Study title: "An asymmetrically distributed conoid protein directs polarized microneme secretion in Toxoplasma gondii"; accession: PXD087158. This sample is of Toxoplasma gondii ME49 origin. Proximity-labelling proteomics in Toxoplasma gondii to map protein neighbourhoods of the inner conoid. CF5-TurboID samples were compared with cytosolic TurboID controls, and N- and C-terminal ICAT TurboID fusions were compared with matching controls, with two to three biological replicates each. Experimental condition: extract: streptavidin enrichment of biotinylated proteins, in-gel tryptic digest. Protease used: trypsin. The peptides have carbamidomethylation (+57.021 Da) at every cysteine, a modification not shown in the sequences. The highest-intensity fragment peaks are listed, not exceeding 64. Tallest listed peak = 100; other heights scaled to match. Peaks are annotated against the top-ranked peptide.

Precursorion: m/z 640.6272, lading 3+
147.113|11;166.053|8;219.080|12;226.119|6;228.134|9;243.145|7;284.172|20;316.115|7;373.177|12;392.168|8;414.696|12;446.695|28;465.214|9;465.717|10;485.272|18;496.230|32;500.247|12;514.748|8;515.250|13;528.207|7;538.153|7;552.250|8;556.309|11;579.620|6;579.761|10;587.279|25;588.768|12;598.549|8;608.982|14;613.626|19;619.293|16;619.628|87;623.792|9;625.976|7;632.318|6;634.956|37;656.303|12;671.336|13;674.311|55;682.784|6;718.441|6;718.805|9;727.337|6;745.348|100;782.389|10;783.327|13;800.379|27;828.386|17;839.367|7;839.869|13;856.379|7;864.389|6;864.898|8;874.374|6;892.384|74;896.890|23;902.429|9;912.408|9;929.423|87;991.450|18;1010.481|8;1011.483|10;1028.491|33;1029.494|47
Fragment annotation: y1 at 147.113 | internal-M[+15.9949]A at 219.080 | b2-NH3 at 226.119 | internal-NL at 228.134 | b2 at 243.145 | y2 at 284.172 | internal-EAD at 316.115 | y7^2 at 373.177 | y8-CH4SO^2 at 414.696 | y8^2 at 446.695 | b8^2 at 465.214 | b8^2 M+1 at 465.717 | b4 at 485.272 | y9^2 at 496.230 | y4 at 500.247 | b9^2 at 514.748 | b5 at 556.309 | y5 at 587.279 | precursor-CH4SO^3 at 619.293 | precursor-NH3^3 at 634.956 | y6-H2O at 656.303 | b6 at 671.336 | y6 at 674.311 | y12^2 at 682.784 | y7-H2O at 727.337 | y7 at 745.348 | b7 at 800.379 | y8-CH4SO at 828.386 | y15^2 at 839.367 | y15^2 M+1 at 839.869 | y8-H2O at 874.374 | y8 at 892.384 | b8 at 929.423 | y9 at 991.450 | b9-H2O at 1010.481 | b9-H2O M+1 at 1011.483 | b9 at 1028.491
Interpretation: KNLEADEEVM[+15.9949]ASSSEHK - 0.99
Modified residues: oxidation on M10 | Molecular formula: C77H126N22O33S | Calculated monoisotopic mass: 1918.8578 Da | Precursor mass error: +1.0 ppm | Share of listed intensity explained: 68% | Cleavages seen: 13 of 16 | Organism: Toxoplasma gondii | Order not fixed by the main ion series: K1-N2, L3-E4, S14-E15